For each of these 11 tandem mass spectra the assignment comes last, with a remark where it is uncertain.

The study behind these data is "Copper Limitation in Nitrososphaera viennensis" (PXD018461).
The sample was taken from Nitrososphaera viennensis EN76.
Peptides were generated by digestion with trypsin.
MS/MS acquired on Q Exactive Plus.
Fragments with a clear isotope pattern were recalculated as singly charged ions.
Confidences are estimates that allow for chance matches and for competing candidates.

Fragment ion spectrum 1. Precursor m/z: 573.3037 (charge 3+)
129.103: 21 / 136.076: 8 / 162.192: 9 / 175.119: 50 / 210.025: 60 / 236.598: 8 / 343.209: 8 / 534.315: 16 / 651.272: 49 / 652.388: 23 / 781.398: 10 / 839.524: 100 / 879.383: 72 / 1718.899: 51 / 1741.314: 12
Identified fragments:
  175.119 y1
  343.209 y3
  839.524 y8
  534.315 y10++
  781.398 y14++
  651.272 b5
  879.383 b7
  652.388 y6-NH3
  136.076 immonium Y
First choice: RYESDIDGIGRIPAR [90%]
Modifications: none | Calculated mass: 1716.8907 Da | Bond coverage: 5 of 14 | Protein's organism: Nitrososphaera viennensis

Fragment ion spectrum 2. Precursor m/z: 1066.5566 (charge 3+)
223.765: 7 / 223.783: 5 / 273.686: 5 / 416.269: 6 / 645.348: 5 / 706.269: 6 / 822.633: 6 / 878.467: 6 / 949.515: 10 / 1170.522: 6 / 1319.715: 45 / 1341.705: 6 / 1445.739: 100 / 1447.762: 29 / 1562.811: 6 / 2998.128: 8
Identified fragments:
  416.269 y4
  878.467 y8
  949.515 y9
  1445.739 y14
First choice: SVMVLDSFKGYIIVEAPDANVAYEGLAGIR [60%] / another sequence or form [40%]

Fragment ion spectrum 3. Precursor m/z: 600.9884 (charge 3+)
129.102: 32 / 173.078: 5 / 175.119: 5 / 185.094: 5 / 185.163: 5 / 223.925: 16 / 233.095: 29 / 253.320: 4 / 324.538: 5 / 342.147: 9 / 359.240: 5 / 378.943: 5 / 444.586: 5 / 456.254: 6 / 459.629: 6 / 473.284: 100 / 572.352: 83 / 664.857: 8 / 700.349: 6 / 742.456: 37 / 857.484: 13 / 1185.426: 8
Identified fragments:
  175.119 y1
  359.240 y3
  473.284 y4
  572.352 y5
  742.456 y7
  857.484 y8
  664.857 y12++
  456.254 y4-NH3
  342.147 b3-H2O
  233.095 a2
First choice: EMVLKDDLDGLVNLAR [90%]
Modifications: none | Calculated mass: 1799.9451 Da | Bond coverage: 7 of 15 | Protein's organism: Nitrososphaera viennensis

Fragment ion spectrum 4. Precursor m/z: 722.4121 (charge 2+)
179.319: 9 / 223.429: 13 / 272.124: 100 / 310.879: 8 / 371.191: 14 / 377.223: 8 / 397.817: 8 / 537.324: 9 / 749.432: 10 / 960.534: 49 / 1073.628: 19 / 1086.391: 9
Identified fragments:
  960.534 y8
  1073.628 y9
  537.324 y9++
  272.124 b3
  371.191 b4
First choice: DGVVLAVEEKTRK [90%]
Modifications: none | Calculated mass: 1442.8093 Da | Bond coverage: 3 of 12 | Protein's organism: Nitrososphaera viennensis

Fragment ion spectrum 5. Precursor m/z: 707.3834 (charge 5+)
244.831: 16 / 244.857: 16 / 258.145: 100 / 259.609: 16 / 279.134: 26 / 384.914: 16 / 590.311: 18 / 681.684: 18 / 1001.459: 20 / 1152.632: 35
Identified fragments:
  258.145 b3
First choice: SAVIGMIGAVLGIERDHSLGEIYGPGYLELFKK [60%] / another sequence or form [40%]

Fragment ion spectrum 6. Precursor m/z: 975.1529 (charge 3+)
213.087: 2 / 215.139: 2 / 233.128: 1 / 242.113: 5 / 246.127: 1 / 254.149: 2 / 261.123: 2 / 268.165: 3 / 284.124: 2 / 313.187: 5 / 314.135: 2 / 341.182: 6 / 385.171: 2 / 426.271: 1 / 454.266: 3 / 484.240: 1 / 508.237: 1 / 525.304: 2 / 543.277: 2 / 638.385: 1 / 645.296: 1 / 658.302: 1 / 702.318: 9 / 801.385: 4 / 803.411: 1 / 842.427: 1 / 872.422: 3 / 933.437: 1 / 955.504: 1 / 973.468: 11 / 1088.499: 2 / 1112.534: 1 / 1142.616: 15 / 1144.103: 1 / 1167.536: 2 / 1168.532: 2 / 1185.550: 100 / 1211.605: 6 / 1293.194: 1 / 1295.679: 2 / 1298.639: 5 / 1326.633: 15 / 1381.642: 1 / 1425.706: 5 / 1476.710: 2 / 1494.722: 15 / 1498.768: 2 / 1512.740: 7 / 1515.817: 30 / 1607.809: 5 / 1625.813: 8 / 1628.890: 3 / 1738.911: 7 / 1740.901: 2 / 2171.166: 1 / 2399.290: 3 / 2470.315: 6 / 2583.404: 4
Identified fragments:
  508.237 y4
  645.296 y5
  702.318 y6
  801.385 y7
  872.422 y8
  973.468 y9
  1088.499 y10
  1185.550 y11
  1298.639 y12
  215.139 b2
  1112.534 b10
  1211.605 b11
  1326.633 b12
  1425.706 b13
  1512.740 b14
  1625.813 b15
  1738.911 b16
  1167.536 y11-H2O
  1168.532 y11-NH3
  268.165 b3-H2O
  1494.722 b14-H2O
  1607.809 b15-H2O
  213.087 internal-PD
  314.135 internal-PDT
  385.171 internal-PDTA
  484.240 internal-PDTAV
First choice: LTAFELQHDGVDVSLIPDTAVGHMMAR [99%]
Modifications: none | Calculated mass: 2922.4368 Da | Bond coverage: 15 of 26 | Protein's organism: Nitrososphaera viennensis

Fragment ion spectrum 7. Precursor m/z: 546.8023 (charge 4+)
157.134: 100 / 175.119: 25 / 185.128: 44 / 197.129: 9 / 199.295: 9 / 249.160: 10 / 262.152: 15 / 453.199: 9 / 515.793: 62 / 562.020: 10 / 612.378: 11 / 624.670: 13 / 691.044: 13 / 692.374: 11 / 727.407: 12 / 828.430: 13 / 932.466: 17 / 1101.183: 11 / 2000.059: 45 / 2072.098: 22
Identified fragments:
  175.119 y1
  612.378 y6
  727.407 y7
  515.793 y9++
  624.670 y17+++
  2000.059 y18
  691.044 y19+++
  185.128 b2
  157.134 a2
First choice: LAQSLADRAVEFRDLPAVGR [90%]
Modifications: none | Calculated mass: 2183.1811 Da | Bond coverage: 7 of 19 | Protein's organism: Nitrososphaera viennensis

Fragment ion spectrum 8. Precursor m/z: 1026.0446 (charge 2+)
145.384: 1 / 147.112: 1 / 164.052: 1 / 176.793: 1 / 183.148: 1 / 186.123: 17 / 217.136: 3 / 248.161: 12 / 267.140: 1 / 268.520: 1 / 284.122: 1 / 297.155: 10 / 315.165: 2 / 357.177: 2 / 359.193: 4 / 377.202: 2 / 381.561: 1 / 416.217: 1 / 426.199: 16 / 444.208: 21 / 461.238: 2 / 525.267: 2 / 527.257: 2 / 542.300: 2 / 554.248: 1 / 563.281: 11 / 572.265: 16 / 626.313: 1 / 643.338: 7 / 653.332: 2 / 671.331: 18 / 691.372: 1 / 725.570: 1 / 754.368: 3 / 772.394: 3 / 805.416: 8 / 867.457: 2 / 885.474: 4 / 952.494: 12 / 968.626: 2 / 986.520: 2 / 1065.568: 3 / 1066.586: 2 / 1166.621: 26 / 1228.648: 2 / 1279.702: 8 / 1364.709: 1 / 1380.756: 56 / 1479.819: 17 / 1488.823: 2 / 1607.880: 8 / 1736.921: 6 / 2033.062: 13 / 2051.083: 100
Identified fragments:
  147.112 y1
  248.161 y2
  377.202 y3
  563.281 y4
  691.372 y5
  805.416 y6
  952.494 y7
  1065.568 y8
  1166.621 y9
  1279.702 y10
  1380.756 y11
  1479.819 y12
  1607.880 y13
  1736.921 y14
  315.165 b3
  444.208 b4
  572.265 b5
  671.331 b6
  772.394 b7
  885.474 b8
  986.520 b9
  1488.823 b13
  359.193 y3-H2O
  297.155 b3-H2O
  426.199 b4-H2O
  554.248 b5-H2O
  653.332 b6-H2O
  754.368 b7-H2O
  867.457 b8-H2O
  1228.648 b11-H2O
  643.338 a6
  2051.083 parent
  186.123 internal-GK
  357.177 internal-EQV
First choice: (+42.01)-SGKEQVTITLFNKWETK [90%] / SGK(+42.01)EQVTITLFNKWETK [10%]
Modifications: acetylation on the N-terminus | Calculated mass: 2050.0735 Da | Bond coverage: 14 of 16 | Protein's organism: Nitrososphaera viennensis

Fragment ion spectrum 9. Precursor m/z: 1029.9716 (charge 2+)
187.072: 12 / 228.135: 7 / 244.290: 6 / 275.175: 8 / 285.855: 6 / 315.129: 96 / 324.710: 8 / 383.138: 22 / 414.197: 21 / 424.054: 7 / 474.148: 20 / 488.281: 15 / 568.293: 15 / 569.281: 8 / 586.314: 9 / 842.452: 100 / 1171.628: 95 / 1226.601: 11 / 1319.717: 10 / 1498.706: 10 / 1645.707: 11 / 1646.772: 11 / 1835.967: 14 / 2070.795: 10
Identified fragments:
  275.175 y2
  488.281 y4
  842.452 y7
  1498.706 y12
  187.072 b2
  315.129 b3
  414.197 b4
  568.293 y9-NH3++
  228.135 internal-QV
First choice: DAQVFGC(+57.02)EFYPAWNVQK [90%]
Modifications: carbamidomethylation on C7 | Calculated mass: 2057.9305 Da | Bond coverage: 7 of 16 | Protein's organism: Nitrososphaera viennensis

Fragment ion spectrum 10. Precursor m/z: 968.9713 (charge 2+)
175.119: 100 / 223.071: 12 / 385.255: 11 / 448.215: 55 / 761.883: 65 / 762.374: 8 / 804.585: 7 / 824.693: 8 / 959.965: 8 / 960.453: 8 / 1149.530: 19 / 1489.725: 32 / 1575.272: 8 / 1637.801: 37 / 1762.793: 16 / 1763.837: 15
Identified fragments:
  175.119 y1
  448.215 y4
  761.883 y14++
  1489.725 b14
  1149.530 y10-NH3
  959.965 parent-H2O++
  960.453 parent-NH3++
First choice: IADDATALYGNIRDSADR [60%] / another sequence or form [40%]

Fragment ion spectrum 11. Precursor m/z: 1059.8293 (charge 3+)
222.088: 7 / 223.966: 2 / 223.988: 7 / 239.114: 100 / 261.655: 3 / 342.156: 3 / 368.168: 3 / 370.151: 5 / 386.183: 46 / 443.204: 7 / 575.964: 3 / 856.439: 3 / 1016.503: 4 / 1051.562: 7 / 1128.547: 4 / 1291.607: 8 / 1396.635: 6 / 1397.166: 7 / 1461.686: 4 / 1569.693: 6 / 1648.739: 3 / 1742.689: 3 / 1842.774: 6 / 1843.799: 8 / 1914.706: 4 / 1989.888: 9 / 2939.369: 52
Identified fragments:
  856.439 y7
  1128.547 y10
  1291.607 y11
  1569.693 y13
  1842.774 y16
  1989.888 y17
  1396.635 y25++
  2939.369 y26
  239.114 b2
  386.183 b3
  443.204 b4
  1051.562 b10
  1461.686 y26-NH3++
  368.168 b3-H2O
  342.156 internal-HFG
First choice: THFGPIDAVIHFTGDYDYNSAFSTMSRK [90%]
Modifications: none | Calculated mass: 3176.4662 Da | Bond coverage: 10 of 27 | Protein's organism: Nitrososphaera viennensis